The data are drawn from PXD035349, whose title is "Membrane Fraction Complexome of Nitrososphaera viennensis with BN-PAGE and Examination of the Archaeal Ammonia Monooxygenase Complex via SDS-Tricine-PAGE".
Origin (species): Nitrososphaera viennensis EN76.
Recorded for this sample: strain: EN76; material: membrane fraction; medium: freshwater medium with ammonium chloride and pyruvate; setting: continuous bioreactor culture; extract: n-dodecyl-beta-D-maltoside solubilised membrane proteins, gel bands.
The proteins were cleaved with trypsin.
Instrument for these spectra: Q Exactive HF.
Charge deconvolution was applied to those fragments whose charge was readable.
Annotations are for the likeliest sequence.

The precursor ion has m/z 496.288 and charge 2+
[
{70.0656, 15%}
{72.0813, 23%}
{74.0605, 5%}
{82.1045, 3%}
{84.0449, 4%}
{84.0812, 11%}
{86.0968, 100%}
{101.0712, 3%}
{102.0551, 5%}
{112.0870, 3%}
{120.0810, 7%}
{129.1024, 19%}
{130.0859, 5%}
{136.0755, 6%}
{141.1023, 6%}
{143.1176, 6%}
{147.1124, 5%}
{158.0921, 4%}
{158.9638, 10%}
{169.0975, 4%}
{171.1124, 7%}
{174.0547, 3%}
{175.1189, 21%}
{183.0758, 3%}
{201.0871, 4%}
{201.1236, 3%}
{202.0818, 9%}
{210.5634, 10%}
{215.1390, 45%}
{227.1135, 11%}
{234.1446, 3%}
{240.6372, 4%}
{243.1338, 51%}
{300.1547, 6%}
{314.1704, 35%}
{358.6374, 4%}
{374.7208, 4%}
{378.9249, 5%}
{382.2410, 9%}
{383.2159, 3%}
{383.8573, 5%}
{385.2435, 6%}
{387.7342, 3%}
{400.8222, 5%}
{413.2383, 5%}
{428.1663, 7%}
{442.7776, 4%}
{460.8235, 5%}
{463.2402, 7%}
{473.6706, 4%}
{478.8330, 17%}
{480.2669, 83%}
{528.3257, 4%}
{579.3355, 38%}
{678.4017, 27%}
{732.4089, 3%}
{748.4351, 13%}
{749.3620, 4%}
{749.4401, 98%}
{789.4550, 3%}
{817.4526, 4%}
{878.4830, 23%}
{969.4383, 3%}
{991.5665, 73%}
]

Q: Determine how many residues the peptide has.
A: Number of residues: 9.

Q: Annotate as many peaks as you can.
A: 175.1189 [y1], 383.2159 [y3], 480.2669 [y4], 240.6372 [y4^2], 579.3355 [y5], 678.4017 [y6], 749.4401 [y7], 878.4830 [y8], 243.1338 [b2], 314.1704 [b3], 413.2383 [b4], 817.4526 [b8], 158.0921 [y1-NH3], 463.2402 [y4-NH3], 732.4089 [y7-NH3], 215.1390 [a2], 385.2435 [a4], 789.4550 [a8], 991.5665 [p], 143.1176 [AV-CO internal], 171.1124 [AV internal], 183.0758 [EA-H2O internal], 201.0871 [EA internal], 300.1547 [EAV internal], 70.0656 [imm P], 72.0813 [imm V], 84.0449 [imm E-H2O], 86.0968 [imm L/I], 102.0551 [imm E], 112.0870 [imm R-NH3]

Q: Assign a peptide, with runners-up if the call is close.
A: IEAVVPHAR
Match confidence: 99%
Could also be: n/a

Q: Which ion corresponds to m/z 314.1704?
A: That's b3 at m/z 314.1704, in other words the first 3 residues (IEA), charge 1+.

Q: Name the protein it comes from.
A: Nitrogen regulatory protein P-II (NVIE_014550, A0A060HQ70), residues 4 to 12.

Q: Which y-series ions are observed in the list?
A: y1, y3, y4, y5, y6, y7 and y8.